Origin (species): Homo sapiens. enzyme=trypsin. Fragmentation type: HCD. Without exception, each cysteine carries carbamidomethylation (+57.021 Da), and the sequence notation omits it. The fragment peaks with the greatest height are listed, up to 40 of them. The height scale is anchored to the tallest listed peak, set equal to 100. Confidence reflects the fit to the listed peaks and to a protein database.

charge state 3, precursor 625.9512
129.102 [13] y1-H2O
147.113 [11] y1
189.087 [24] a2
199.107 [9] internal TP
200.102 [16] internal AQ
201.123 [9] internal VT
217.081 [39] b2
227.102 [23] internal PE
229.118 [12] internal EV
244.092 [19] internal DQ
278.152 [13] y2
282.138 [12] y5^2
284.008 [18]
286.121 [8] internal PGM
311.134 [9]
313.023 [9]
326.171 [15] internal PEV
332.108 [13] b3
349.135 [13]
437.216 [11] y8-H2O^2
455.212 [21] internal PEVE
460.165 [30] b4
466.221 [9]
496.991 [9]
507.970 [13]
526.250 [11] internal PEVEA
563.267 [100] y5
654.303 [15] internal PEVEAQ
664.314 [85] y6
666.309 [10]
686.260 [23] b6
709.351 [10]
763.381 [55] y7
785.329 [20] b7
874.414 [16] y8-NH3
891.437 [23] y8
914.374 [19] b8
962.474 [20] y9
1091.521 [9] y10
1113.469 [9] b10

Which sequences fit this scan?
SEDQPEVEAQVTPGMMK [near certain]

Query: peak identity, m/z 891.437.
m/z 891.437 corresponds to y8, i.e. the last 8 residues (QVTPGMMK), charge 1+.

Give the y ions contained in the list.
y1, y2, y5, y6, y7, y8, y9 and y10.

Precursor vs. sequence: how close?
The calculated value is m/z 625.9536, and the resulting error is -3.9 ppm.

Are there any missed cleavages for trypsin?
Missed sites: 0.